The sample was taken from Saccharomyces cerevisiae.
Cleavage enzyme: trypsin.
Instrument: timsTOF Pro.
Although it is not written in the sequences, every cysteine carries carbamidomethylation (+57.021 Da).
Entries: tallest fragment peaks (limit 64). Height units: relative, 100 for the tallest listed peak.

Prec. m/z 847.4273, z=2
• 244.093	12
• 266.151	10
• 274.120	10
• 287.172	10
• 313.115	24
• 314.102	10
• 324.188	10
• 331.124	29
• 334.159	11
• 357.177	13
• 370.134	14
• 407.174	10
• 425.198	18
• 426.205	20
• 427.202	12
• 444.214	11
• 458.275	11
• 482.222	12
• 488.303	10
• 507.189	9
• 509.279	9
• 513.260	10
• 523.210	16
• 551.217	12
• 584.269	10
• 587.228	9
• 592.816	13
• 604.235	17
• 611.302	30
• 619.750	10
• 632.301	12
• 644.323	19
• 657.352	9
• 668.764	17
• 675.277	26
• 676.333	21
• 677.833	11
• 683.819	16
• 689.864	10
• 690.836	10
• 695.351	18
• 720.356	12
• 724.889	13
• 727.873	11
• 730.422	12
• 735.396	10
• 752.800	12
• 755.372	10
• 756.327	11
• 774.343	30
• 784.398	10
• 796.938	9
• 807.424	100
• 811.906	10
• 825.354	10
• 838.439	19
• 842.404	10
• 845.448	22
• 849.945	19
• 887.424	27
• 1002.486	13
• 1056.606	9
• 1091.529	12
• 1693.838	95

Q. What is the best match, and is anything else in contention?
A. {"DNTLCAVIPVSVYDK": "99%"}

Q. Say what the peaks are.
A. 313.115 b(3)-H2O; 314.102 b(3)-NH3; 331.124 b(3); 425.198 y(3); 426.205 b(4)-H2O; 444.214 b(4); 604.235 b(5); 611.302 y(5); 675.277 b(6); 756.327 b(7)-H2O; 774.343 b(7); 807.424 y(7); 887.424 b(8); 1693.838 p

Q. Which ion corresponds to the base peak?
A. The peak at m/z 807.424 belongs to y(7), i.e. the last 7 residues (PVSVYDK), charge 1+.

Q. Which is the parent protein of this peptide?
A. Protein ATP11, mitochondrial (ATP11, P32453), residues 152 to 166.

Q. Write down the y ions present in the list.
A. y3, y5 and y7.